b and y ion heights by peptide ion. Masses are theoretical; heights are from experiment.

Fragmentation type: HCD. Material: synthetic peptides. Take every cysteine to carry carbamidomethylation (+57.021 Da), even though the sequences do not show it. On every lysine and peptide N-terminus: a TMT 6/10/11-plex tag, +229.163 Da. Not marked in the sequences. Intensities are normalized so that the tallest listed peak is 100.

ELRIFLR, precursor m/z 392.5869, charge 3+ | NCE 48
(175.119,100) "y1"
(288.203,20) "y2"
(314.703,51) "b3^2+"
(352.732,3) "y5^2+"
(359.213,95) "b1"
(371.245,4) "b4^2+"
(409.274,7) "y6^2+"
(435.271,31) "y3"
(472.297,21) "b2"
(548.355,20) "y4"
(628.398,2) "b3"

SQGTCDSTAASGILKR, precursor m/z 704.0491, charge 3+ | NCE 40
(175.119,79) "y1"
(317.202,42) "b1"
(408.287,11) "y5^2+"
(445.261,42) "b2"
(451.803,11) "y6^2+"
(487.321,16) "y7^2+"
(502.282,37) "b3"
(522.840,16) "y8^2+"
(532.377,11) "y2"
(573.364,11) "y9^2+"
(603.330,63) "b4"
(616.880,84) "y10^2+"
(645.461,16) "y3"
(674.393,11) "y11^2+"
(754.409,21) "y12^2+"
(758.545,5) "y4"
(763.361,26) "b5"
(804.932,11) "y13^2+"
(815.566,26) "y5"
(833.443,26) "y14^2+"
(878.388,100) "b6"
(897.472,11) "y15^2+"
(902.598,47) "y6"
(965.420,26) "b7"
(968.514,47) "b15^2+"
(973.636,47) "y7"
(1044.673,42) "y8"
(1066.467,16) "b8"
(1137.504,16) "b9"
(1145.720,21) "y9"
(1208.542,16) "b10"
(1347.779,11) "y11"
(1352.595,11) "b12"
(1507.810,11) "y12"
(1665.879,11) "y14"

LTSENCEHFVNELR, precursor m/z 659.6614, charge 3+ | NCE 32
(175.119,34) "y1"
(288.203,64) "y2"
(343.254,10) "b1"
(417.246,5) "y3"
(444.302,11) "b2"
(457.746,40) "y7^2+"
(522.267,3) "y8^2+"
(531.289,23) "y4"
(600.779,86) "b8^2+"
(602.282,7) "y9^2+"
(630.357,68) "y5"
(674.314,35) "b9^2+"
(723.848,21) "b10^2+"
(767.341,5) "y12^2+"
(774.419,36) "b5"
(777.425,100) "y6"
(780.869,19) "b11^2+"
(817.865,9) "y13^2+"
(845.391,42) "b12^2+"
(901.933,8) "b13^2+"
(914.484,50) "y7"
(934.450,17) "b6"
(1043.527,13) "y8"
(1063.493,57) "b7"
(1200.552,3) "b8"
(1203.557,4) "y9"
(1317.600,2) "y10"

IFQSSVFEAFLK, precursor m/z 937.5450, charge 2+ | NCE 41
(343.254,100) "b1"
(376.276,79) "y1"
(489.360,44) "y2"
(490.323,54) "b2"
(618.381,48) "b3"
(636.428,38) "y3"
(705.413,35) "b4"
(707.465,35) "y4"
(792.445,59) "b5"
(836.508,15) "y5"
(891.514,37) "b6"
(983.576,21) "y6"
(1038.582,23) "b7"
(1082.645,6) "y7"
(1167.625,31) "b8"
(1169.677,5) "y8"
(1238.662,18) "b9"
(1256.709,8) "y9"
(1384.767,3) "y10"
(1385.730,7) "b10"
(1498.814,2) "b11"
(1531.836,4) "y11"

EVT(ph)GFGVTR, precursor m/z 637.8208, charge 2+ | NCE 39
(175.119,100) "y1"
(276.167,16) "y2"
(359.213,97) "b1"
(375.235,4) "y3"
(432.257,17) "y4"
(458.281,28) "b2"
(579.325,10) "y5"
(636.346,63) "y6"
(843.385,4) "b5"

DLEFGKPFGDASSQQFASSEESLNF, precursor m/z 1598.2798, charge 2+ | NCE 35
(280.129,10) "y2"
(345.197,43) "b1"
(458.281,18) "b2"
(587.324,41) "b3"
(734.392,19) "b4"
(791.414,18) "b5"
(861.959,17) "b12^2+"
(905.475,14) "b13^2+"
(969.504,38) "b14^2+"
(1033.533,84) "b15^2+"
(1107.068,51) "b16^2+"
(1142.586,46) "b17^2+"
(1148.672,100) "b6"
(1186.102,26) "b18^2+"
(1229.618,9) "b19^2+"
(1294.140,15) "b20^2+"
(1358.661,17) "b21^2+"
(1392.793,16) "b8"
(1402.177,7) "b22^2+"
(1449.814,8) "b9"
(1564.841,29) "b10"

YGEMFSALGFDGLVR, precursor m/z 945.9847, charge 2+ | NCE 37
(175.119,26) "y1"
(274.187,3) "y2"
(387.271,1) "y3"
(393.234,17) "b1"
(444.293,100) "y4"
(450.255,6) "b2"
(559.320,3) "y5"
(579.298,24) "b3"
(706.388,2) "y6"
(710.338,14) "b4"
(763.410,6) "y7"
(857.406,10) "b5"
(876.494,4) "y8"
(944.439,10) "b6"
(947.531,5) "y9"
(1015.476,14) "b7"
(1034.563,6) "y10"
(1128.560,8) "b8"
(1181.631,6) "y11"
(1185.581,5) "b9"
(1312.672,5) "y12"
(1332.650,1) "b10"
(1441.714,1) "y13"
(1447.677,6) "b11"
(1498.736,4) "y14"
(1504.698,2) "b12"

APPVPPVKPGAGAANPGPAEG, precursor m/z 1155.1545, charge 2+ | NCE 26
(301.207,36) "b1"
(373.172,6) "y4"
(398.260,5) "b2"
(430.193,1) "y5"
(527.246,60) "y6"
(594.381,58) "b4"
(641.289,8) "y7"
(691.434,1) "b5"
(735.466,2) "b11^2+"
(763.977,1) "b12^2+"
(799.495,4) "b13^2+"
(835.014,6) "b14^2+"
(840.385,2) "y10"
(858.468,13) "y17^2+"
(887.555,4) "b7"
(892.035,41) "b15^2+"
(940.562,5) "b16^2+"
(969.072,17) "b17^2+"
(1005.055,100) "y20^2+"
(1053.117,5) "b19^2+"
(1065.496,14) "y13"
(1117.639,15) "b20^2+"
(1244.813,12) "b8"
(1422.754,3) "y14"
(1469.924,1) "b11"
(1669.020,2) "b14"
(1715.928,11) "y17"
(1783.063,5) "b15"

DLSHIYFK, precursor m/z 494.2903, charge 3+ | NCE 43
(341.690,16) "b4^2+"
(345.197,27) "b1"
(376.276,34) "y1"
(398.232,1) "b5^2+"
(458.281,31) "b2"
(523.344,40) "y2"
(545.313,100) "b3"
(682.372,19) "b4"
(686.407,37) "y3"
(799.492,5) "y4"

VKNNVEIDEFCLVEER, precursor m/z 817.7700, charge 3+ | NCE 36
(175.119,46) "y1"
(304.162,43) "y2"
(329.239,13) "b1"
(343.752,8) "b2^2+"
(400.773,11) "b3^2+"
(433.204,9) "y3"
(457.795,72) "b4^2+"
(507.329,38) "b5^2+"
(532.273,11) "y4"
(571.850,100) "b6^2+"
(628.392,19) "b7^2+"
(645.357,14) "y5"
(685.906,61) "b8^2+"
(750.427,48) "b9^2+"
(800.539,2) "b3"
(805.387,18) "y6"
(823.961,23) "b10^2+"
(903.977,15) "b11^2+"
(914.582,8) "b4"
(952.456,24) "y7"
(960.519,8) "b12^2+"
(1010.053,3) "b13^2+"
(1013.651,3) "b5"
(1062.036,8) "y15^2+"
(1074.574,3) "b14^2+"
(1081.498,37) "y8"
(1139.095,12) "b15^2+"
(1142.693,9) "b6"
(1196.525,36) "y9"
(1255.777,2) "b7"
(1309.609,23) "y10"
(1370.804,3) "b8"
(1438.652,22) "y11"
(1499.847,3) "b9"
(1537.720,6) "y12"
(1651.763,2) "y13"
(1765.806,2) "y14"